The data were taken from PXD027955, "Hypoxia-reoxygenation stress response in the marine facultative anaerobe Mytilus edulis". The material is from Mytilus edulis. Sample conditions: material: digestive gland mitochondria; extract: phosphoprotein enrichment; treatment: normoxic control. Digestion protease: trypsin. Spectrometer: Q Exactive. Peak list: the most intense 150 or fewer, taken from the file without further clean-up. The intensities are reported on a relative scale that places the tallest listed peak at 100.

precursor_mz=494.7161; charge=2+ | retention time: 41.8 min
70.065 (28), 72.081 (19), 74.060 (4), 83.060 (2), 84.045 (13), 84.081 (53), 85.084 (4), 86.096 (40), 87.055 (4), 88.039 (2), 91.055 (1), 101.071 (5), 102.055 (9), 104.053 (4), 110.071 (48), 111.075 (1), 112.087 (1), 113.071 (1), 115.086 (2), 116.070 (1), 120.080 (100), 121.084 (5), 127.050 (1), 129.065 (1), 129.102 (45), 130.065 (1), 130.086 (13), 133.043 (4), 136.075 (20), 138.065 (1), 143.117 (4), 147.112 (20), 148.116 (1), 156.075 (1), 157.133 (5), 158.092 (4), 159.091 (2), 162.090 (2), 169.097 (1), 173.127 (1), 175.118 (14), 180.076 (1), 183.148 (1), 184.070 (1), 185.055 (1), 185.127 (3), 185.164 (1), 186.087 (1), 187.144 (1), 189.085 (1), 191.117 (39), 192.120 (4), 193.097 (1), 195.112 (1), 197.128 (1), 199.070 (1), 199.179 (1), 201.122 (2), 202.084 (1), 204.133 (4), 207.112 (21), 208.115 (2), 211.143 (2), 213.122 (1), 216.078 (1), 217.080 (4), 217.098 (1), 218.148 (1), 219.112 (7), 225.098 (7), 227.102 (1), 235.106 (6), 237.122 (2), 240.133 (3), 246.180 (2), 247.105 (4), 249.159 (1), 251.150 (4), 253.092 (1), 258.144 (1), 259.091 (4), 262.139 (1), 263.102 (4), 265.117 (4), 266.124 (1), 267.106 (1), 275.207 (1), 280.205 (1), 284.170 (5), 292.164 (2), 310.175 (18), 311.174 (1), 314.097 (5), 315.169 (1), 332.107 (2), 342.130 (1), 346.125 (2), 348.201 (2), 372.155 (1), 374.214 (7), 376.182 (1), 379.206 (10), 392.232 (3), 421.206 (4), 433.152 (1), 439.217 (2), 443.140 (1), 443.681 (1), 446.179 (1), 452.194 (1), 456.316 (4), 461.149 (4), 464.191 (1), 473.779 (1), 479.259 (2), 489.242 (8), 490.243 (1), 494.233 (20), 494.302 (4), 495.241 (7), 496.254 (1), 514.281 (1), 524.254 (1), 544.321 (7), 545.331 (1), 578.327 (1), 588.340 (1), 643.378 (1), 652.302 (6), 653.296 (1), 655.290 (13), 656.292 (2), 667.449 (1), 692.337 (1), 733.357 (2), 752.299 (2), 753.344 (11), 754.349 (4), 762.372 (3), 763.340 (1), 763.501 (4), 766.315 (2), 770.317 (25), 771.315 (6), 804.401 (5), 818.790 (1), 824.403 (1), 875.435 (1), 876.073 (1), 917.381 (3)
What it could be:
- AFDSEEYK [secure, 99%]
Modifications: none
Monoisotopic mass: 987.4185 Da
Mass error: -0.9 ppm
Explained intensity: 48%
Source protein: CYP17A (MEDL_50300, A0A8S3TW66)
Taxon: Mytilus edulis
Residues whose order the peaks leave open: S4-E5
Fragment matches:
m/z 84.045: immonium E-18
m/z 84.081: immonium K-17
m/z 85.084: immonium K-17 isotope
m/z 88.039: immonium D
m/z 102.055: immonium E
m/z 120.080: immonium F
m/z 121.084: immonium F isotope
m/z 129.102: y1-18
m/z 130.086: y1-17
m/z 136.075: immonium Y
m/z 147.112: y1
m/z 148.116: y1 isotope
m/z 191.117: a2
m/z 192.120: a2 isotope
m/z 219.112: b2
m/z 292.164: y2-18
m/z 310.175: y2
m/z 314.097: int(DSE-18)
m/z 332.107: int(DSE)
m/z 346.125: int(SEE)
m/z 421.206: y3-18
m/z 439.217: y3
m/z 461.149: int(DSEE)
m/z 655.290: y5
m/z 656.292: y5 isotope
m/z 752.299: y6-18
m/z 770.317: y6
m/z 771.315: y6 isotope
m/z 917.381: y7